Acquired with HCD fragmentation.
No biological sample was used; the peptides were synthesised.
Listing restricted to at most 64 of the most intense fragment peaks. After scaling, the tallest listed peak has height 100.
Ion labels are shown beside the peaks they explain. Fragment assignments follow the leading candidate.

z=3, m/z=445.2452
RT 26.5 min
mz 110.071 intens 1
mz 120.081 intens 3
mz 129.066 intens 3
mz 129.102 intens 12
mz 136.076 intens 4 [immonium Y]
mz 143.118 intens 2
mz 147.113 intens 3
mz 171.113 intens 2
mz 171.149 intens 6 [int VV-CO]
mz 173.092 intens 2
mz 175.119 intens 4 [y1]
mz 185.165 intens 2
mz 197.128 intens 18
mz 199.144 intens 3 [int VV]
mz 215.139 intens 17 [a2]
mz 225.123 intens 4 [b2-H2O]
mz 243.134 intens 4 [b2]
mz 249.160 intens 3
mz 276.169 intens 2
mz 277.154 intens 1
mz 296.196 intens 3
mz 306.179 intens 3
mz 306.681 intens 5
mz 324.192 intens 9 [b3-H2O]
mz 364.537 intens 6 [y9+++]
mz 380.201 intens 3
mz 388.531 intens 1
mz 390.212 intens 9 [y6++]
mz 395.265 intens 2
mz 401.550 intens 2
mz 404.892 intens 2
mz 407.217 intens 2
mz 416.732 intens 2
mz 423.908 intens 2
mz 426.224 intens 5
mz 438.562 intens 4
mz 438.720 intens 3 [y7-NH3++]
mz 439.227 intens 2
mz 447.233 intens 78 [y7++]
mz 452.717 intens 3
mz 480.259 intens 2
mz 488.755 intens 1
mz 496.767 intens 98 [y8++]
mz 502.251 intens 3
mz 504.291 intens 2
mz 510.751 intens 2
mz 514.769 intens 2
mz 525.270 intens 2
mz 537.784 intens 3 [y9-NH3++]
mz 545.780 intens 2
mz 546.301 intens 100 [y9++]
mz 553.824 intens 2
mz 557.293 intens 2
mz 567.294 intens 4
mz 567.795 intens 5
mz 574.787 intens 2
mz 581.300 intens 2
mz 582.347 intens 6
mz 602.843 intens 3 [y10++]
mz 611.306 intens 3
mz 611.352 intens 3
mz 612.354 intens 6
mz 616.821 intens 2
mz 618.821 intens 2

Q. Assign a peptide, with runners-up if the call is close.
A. EIVVNGREYVR (99%)